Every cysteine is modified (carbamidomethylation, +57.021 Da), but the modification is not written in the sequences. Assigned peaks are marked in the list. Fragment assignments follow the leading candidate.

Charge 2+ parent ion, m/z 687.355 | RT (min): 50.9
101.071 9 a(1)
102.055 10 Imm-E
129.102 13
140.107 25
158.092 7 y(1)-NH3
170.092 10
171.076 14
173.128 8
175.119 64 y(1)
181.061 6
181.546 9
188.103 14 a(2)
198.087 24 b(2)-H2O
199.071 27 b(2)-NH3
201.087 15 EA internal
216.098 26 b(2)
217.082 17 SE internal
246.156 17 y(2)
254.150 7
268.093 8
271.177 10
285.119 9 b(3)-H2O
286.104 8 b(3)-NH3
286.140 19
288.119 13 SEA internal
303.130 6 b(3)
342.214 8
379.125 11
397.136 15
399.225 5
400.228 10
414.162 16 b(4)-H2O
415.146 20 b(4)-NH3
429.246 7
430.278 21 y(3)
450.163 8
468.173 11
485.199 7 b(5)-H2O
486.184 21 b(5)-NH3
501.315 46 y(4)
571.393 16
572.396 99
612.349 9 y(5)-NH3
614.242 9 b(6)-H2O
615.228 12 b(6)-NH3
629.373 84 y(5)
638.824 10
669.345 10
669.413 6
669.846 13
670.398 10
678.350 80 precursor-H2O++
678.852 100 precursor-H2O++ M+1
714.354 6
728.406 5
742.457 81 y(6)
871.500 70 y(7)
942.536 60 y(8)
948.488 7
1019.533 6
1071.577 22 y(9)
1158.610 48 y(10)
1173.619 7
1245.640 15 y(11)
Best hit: QSSEAEIQAK(prop)AR
Match probability: 0.90
Mods: propionylation on K10
Molecular formula: C56H96N18O22
Protein match: Plectin (PLEC, Q15149)
Position in protein: 1564-1575
Observed mass: 1372.695 Da

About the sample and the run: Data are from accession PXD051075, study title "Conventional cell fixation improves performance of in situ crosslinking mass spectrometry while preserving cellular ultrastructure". Species in the dataset: Escherichia coli and Homo sapiens. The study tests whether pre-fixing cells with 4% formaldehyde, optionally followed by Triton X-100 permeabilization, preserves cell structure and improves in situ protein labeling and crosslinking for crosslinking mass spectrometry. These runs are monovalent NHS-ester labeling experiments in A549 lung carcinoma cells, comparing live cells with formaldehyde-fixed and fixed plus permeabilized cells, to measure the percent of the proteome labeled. Enzymatic digestion was performed using trypsin. MS/MS on Orbitrap Eclipse, fragmentation by HCD.